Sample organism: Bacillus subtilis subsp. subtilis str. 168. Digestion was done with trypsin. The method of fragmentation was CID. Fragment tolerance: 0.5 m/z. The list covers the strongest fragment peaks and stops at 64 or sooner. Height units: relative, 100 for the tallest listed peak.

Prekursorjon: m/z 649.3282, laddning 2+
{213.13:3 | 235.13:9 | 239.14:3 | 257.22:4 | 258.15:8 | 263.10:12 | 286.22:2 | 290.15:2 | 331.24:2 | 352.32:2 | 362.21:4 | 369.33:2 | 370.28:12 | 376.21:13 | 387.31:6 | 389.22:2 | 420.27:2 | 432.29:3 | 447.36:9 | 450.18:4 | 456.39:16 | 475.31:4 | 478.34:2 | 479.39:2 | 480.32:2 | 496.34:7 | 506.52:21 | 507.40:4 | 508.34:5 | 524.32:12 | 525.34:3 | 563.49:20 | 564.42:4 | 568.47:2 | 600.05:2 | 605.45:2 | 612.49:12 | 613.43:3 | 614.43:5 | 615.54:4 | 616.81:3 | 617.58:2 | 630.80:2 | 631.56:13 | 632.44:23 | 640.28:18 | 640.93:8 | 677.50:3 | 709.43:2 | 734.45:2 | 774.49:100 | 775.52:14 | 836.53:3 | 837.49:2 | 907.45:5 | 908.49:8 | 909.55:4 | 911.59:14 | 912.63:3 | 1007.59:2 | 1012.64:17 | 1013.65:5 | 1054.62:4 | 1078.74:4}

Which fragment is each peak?
y6 at 677.50, y7 at 774.49, y8 at 911.59, y8^2 at 456.39, y9 at 1012.64, y10^2 at 563.49, b2 at 286.22, b3 at 387.31, b4 at 524.32, b6 at 734.45, y4-H2O at 432.29, y8-H2O^2 at 447.36, b3-NH3 at 370.28, a2 at 258.15, a4 at 496.34, precursor-H2O^2 at 640.28, b4 M+1 at 525.34, y7 M+1 at 775.52, y8 M+1 at 912.63, y9 M+1 at 1013.65

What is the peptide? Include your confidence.
1) [+57.0215]-DITHPINSSTR (0.85)
2) D[+57.0215]ITHPINSSTR (0.05)

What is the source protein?
Putative septation protein SpoVG (spoVG, P28015), residues 59 to 69.

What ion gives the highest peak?
m/z 774.49, ion y7, the last 7 residues (PINSSTR), charge 1+.

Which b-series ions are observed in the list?
b2, b3, b4 and b6.

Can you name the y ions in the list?
y6, y7, y8, y9 and y10.